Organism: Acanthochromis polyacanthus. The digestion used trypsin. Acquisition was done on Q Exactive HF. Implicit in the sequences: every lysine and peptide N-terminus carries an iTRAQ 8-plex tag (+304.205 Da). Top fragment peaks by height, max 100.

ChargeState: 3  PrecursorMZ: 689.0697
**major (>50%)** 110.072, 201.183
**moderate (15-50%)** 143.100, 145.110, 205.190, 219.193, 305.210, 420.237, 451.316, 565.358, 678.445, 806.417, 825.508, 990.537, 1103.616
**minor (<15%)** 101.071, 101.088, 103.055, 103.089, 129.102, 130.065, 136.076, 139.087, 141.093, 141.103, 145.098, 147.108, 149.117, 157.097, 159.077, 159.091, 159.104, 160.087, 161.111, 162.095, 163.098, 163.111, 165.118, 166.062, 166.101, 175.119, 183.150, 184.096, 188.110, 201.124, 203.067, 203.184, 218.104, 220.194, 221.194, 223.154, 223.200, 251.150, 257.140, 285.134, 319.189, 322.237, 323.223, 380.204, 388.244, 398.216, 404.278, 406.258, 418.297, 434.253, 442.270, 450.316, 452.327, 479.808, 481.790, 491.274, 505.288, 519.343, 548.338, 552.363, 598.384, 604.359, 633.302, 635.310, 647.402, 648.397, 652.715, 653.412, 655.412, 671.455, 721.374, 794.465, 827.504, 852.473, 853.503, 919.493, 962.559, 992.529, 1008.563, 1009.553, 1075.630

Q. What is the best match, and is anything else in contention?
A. DALSDLALHFLNK, confident

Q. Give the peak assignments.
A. 110.07 [Imm-H]; 305.21 [cleaved tag]; 398.22 [int. LHF]; 420.24 [b1]; 451.32 [y1]; 481.79 [y5^2]; 491.27 [b2]; 548.34 [y2-NH3]; 565.36 [y2]; 604.36 [b3]; 678.45 [y3]; 806.42 [b5]; 825.51 [y4]; 919.49 [b6]; 962.56 [y5]; 990.54 [b7]; 1075.63 [a8]; 1103.62 [b8]

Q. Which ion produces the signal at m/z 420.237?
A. It is b1 at m/z 420.237: the first residue (D), charge 1+.

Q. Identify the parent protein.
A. T-complex protein 1 subunit delta (A0A3Q1EC66), residues 304 to 316 (shared; other genes: 1).